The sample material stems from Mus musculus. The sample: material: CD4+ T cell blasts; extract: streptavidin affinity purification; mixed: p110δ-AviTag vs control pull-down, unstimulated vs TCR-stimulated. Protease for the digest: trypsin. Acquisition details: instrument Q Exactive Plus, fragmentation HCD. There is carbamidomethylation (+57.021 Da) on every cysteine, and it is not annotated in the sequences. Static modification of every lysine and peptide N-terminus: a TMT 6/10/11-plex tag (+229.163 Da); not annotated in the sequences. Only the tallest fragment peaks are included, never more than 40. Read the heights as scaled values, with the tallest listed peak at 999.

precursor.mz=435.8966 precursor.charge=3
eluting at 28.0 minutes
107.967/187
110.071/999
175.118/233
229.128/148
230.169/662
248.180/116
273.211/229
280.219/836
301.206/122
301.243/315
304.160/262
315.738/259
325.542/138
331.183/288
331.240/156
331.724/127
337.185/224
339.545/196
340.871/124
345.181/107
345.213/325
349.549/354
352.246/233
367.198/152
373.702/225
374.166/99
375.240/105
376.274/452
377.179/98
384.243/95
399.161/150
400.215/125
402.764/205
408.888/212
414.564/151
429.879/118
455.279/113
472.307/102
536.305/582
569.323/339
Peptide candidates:
- AM(+15.99)ANHCK (almost certain)
Chemical formula: C48[13C]8H94N14[15N]2O15S2
Theoretical neutral mass: 1304.6735 Da
Error: -4.2 ppm
Intensity explained: 41%
Bonds covered: 4 of 6
Order not shown by the fragments: M2-N4
Fragment assignments:
107.967/187 "unassigned"
110.071/999 "immonium H"
175.118/233 "unassigned"
229.128/148 "unassigned"
230.169/662 "whole tag"
248.180/116 "unassigned"
273.211/229 "a1"
280.219/836 "unassigned"
301.206/122 "b1"
301.243/315 "unassigned"
304.160/262 "unassigned"
315.738/259 "unassigned"
325.542/138 "unassigned"
331.183/288 "unassigned"
331.240/156 "unassigned"
331.724/127 "unassigned"
337.185/224 "y3++"
339.545/196 "unassigned"
340.871/124 "unassigned"
345.181/107 "unassigned"
345.213/325 "unassigned"
349.549/354 "unassigned"
352.246/233 "unassigned"
367.198/152 "unassigned"
373.702/225 "unassigned"
374.166/99 "unassigned"
375.240/105 "unassigned"
376.274/452 "y1"
377.179/98 "b5-NH3++"
384.243/95 "b2-CH4SO"
399.161/150 "unassigned"
400.215/125 "unassigned"
402.764/205 "unassigned"
408.888/212 "unassigned"
414.564/151 "p-CH4SO+++"
429.879/118 "unassigned"
455.279/113 "b3-CH4SO"
472.307/102 "unassigned"
536.305/582 "y2"
569.323/339 "b4-CH4SO"